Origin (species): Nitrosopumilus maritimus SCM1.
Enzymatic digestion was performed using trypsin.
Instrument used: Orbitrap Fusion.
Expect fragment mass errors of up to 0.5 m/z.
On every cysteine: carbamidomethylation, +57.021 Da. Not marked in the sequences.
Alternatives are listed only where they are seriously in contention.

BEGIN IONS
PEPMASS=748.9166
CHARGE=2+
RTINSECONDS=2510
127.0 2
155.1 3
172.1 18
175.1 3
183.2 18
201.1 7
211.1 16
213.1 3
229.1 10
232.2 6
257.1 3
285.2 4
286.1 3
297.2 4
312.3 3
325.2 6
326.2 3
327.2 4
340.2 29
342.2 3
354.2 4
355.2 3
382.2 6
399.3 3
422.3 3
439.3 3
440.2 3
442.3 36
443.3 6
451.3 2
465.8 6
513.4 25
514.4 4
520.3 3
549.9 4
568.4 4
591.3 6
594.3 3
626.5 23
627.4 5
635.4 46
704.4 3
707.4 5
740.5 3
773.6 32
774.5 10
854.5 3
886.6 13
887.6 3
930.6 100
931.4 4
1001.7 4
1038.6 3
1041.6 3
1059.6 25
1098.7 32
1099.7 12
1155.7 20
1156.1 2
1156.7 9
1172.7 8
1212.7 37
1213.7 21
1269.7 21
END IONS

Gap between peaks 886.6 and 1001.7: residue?
The observed gap, 115.1, agrees with the residue mass of aspartate (D), 115.0.

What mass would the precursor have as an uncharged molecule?
Neutral mass: 1495.819 Da; formula: (m/z − 1.00728) × 2.

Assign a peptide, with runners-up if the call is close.
GNLGGPDLFLAPIGR (confidence 99%)

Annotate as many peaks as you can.
175.1 y1 +R | 232.2 y2 +G | 442.3 y4 +PI | 513.4 y5 +A | 626.5 y6 +L | 773.6 y7 +F | 886.6 y8 +L | 1001.7 y9 +D | 1098.7 y10 +P | 549.9 y10++ | 1155.7 y11 +G | 1212.7 y12 +G | 172.1 b2 +GN | 285.2 b3 +L | 342.2 b4 +G | 399.3 b5 +G | 155.1 b2-NH3 | 325.2 b4-NH3 | 382.2 b5-NH3 | 594.3 b7-NH3 | 707.4 b8-NH3 | 854.5 b9-NH3 | 1038.6 b11-NH3 | 257.1 a3 | 443.3 y4 iso1 | 514.4 y5 iso1 | 627.4 y6 iso1 | 774.5 y7 iso1 | 887.6 y8 iso1 | 1099.7 y10 iso1 | 1213.7 y12 iso1

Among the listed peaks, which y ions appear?
y1, y2, y4, y5, y6, y7, y8, y9, y10, y11 and y12.